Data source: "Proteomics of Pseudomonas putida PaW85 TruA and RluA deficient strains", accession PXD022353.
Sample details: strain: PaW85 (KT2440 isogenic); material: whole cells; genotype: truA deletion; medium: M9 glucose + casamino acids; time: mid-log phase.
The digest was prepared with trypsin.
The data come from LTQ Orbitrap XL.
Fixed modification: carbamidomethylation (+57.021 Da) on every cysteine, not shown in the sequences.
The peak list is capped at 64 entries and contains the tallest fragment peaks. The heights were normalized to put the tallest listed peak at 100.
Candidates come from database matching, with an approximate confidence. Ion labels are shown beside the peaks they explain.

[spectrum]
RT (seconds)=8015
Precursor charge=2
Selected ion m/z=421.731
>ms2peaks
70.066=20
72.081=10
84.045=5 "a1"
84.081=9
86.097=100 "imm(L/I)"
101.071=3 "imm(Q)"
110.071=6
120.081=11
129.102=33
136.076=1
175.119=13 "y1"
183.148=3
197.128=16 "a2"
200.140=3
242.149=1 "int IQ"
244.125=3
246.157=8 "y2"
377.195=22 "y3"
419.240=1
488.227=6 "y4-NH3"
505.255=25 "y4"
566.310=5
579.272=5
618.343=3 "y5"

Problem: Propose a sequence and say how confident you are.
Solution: (pyro)-QIIQMAR
Certainty: 99%

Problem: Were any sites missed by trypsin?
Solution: Count: 0.

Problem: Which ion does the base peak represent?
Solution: The signal at m/z 86.097 corresponds to imm(L/I), namely the immonium ion of leucine or isoleucine.

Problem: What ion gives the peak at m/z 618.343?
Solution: m/z 618.343 is assigned as y5, that is, the last 5 residues (IQMAR), charge 1+.